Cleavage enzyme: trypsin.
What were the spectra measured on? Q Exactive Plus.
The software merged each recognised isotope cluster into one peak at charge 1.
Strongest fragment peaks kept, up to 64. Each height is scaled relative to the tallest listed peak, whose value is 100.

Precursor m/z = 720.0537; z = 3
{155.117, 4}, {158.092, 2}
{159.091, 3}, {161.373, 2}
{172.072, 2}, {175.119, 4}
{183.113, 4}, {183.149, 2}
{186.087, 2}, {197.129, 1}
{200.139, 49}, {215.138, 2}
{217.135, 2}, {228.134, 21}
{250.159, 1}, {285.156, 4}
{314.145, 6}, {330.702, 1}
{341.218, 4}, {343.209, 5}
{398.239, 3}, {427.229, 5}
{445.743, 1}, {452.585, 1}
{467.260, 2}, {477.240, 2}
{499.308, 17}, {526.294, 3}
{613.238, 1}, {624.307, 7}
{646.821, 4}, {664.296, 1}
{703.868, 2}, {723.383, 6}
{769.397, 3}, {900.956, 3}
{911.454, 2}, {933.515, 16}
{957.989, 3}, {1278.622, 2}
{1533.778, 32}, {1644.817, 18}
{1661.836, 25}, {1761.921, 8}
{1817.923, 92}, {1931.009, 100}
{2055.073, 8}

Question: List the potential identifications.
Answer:
- NIIGVQGALWSEYLDRPAR	almost certain, 99%

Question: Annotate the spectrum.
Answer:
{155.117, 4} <none>, {158.092, 2} <y1-NH3>
{159.091, 3} <imm W>, {161.373, 2} <none>
{172.072, 2} <none>, {175.119, 4} <y1>
{183.113, 4} <none>, {183.149, 2} <none>
{186.087, 2} <internal-QG>, {197.129, 1} <none>
{200.139, 49} <a2>, {215.138, 2} <none>
{217.135, 2} <none>, {228.134, 21} <b2>
{250.159, 1} <y4²⁺>, {285.156, 4} <internal-GVQ>
{314.145, 6} <none>, {330.702, 1} <none>
{341.218, 4} <b3>, {343.209, 5} <y3>
{398.239, 3} <b4>, {427.229, 5} <none>
{445.743, 1} <y7²⁺>, {452.585, 1} <none>
{467.260, 2} <none>, {477.240, 2} <none>
{499.308, 17} <y4>, {526.294, 3} <none>
{613.238, 1} <none>, {624.307, 7} <none>
{646.821, 4} <y10²⁺>, {664.296, 1} <none>
{703.868, 2} <none>, {723.383, 6} <none>
{769.397, 3} <none>, {900.956, 3} <y16-NH3²⁺>
{911.454, 2} <none>, {933.515, 16} <none>
{957.989, 3} <none>, {1278.622, 2} <none>
{1533.778, 32} <y13>, {1644.817, 18} <y14-NH3>
{1661.836, 25} <y14>, {1761.921, 8} <none>
{1817.923, 92} <y16>, {1931.009, 100} <y17>
{2055.073, 8} <none>

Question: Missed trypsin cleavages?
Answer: It has none.

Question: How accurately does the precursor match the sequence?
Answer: Calculated m/z 720.0516 implies an error of +2.9 ppm.

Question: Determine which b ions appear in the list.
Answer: b2, b3 and b4.

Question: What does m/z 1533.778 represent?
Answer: Ion y13 is the peak at m/z 1533.778: the last 13 residues (GALWSEYLDRPAR), charge 1+.